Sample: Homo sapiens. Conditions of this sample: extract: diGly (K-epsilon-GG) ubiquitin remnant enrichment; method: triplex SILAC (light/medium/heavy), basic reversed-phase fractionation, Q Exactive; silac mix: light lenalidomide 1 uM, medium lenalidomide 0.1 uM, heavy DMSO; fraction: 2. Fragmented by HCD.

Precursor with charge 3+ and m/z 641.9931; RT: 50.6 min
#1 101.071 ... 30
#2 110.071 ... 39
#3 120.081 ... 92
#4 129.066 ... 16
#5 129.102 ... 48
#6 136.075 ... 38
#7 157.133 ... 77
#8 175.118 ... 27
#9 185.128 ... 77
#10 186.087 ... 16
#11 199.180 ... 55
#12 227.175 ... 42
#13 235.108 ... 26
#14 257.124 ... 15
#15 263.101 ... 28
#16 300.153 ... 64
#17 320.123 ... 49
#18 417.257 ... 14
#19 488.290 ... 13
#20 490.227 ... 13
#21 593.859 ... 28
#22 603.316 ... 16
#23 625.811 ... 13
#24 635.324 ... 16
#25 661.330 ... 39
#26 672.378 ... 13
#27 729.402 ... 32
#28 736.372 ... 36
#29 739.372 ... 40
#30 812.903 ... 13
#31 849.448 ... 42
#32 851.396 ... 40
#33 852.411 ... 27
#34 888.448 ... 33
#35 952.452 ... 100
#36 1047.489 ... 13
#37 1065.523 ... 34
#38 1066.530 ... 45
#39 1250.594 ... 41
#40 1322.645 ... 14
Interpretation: LADFGVAGQLTDTM[Oxidation]AKRN
Certainty: 99%
Modifications: oxidation on M14 | Molecular formula: C81H134N24O28S | Calculated monoisotopic mass: 1922.9520 Da | Mass error: +2.8 ppm | Explained intensity: 71% | Backbone bonds with an ion: 12 of 17 | Neutral mass: 1922.957 Da | Order not shown by the fragments: L1-A2, G5-V6, G8-Q9, K16-N18
Peak assignments:
y8	952.452
F immonium	120.081
a2	157.133
b2	185.128
b3	300.153
int. DFG	320.123
y9 M+1	1066.530
y11	1250.594
y14++	739.372
y7	851.396
y12++	661.330
y6	736.372
y9	1065.523
y8-CH4SO	888.448
Q immonium	101.071
int. DF	263.101
int. DF-CO	235.108
int. GQ	186.087
int. AG	129.066
y5	635.324
b6	603.316
int. AGQ	257.124
y3	417.257
y6-CH4SO	672.378
y15++	812.903
y11++	625.811
y4	488.290